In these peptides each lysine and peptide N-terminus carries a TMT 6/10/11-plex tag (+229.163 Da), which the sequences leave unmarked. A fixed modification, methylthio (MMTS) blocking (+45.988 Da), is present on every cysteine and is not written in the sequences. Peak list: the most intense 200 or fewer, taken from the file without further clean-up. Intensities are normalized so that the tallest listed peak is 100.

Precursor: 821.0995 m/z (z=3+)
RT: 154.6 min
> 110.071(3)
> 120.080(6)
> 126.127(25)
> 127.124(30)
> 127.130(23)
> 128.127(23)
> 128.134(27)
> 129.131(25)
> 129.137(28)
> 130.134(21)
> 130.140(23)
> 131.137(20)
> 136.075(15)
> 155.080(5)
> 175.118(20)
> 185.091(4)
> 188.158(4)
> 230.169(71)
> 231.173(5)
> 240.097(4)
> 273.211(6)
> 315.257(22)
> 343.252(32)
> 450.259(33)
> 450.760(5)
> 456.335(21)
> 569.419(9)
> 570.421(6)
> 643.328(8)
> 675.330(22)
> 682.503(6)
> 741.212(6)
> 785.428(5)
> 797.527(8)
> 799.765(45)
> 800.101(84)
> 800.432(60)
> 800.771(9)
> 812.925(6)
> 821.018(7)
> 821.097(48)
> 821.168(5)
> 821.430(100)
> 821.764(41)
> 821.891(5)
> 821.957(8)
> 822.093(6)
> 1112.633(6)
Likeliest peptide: IIILDEADSM(+15.99)TDGAQQALRR
Estimated confidence: fairly high
Close rivals: -
Precursor mass error: -3.2 ppm | Intensity explained: 91% | Backbone bonds with an ion: 8 of 19 | Stretches of unproven order: E6-D8, S9-D12, G13-R19
Peak identities:
| m/z | ion |
|---|---|
| 175.118 | y1 |
| 450.259 | y8²⁺ |
| 675.330 | y12²⁺ |
| 343.252 | b1 |
| 456.335 | b2 |
| 569.419 | b3 |
| 682.503 | b4 |
| 797.527 | b5 |
| 1112.633 | b8 |
| 643.328 | y12-CH4SO²⁺ |
| 315.257 | a1 |
| 799.765 | parent-CH4SO³⁺ |
| 821.097 | parent³⁺ |
| 230.169 | whole tag |
| 126.127 | tag reporter |
| 127.124 | tag reporter |
| 127.130 | tag reporter |
| 128.127 | tag reporter |
| 128.134 | tag reporter |
| 129.131 | tag reporter |
| 129.137 | tag reporter |
| 130.134 | tag reporter |
| 130.140 | tag reporter |
| 131.137 | tag reporter |
| 231.173 | whole tag isotope |
| 450.760 | y8²⁺ isotope |
| 570.421 | b3 isotope |
| 800.101 | parent-CH4SO³⁺ isotope |
| 800.432 | parent-CH4SO³⁺ 2nd isotope |
| 800.771 | parent-CH4SO³⁺ 3rd isotope |
| 821.430 | parent³⁺ isotope |
| 821.764 | parent³⁺ 2nd isotope |
| 822.093 | parent³⁺ 3rd isotope |

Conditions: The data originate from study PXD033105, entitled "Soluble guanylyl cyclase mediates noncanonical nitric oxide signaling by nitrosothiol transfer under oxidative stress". The study's record names Mus musculus and Rattus norvegicus. The peptides result from digestion with trypsin. What were the spectra measured on? Q Exactive HF.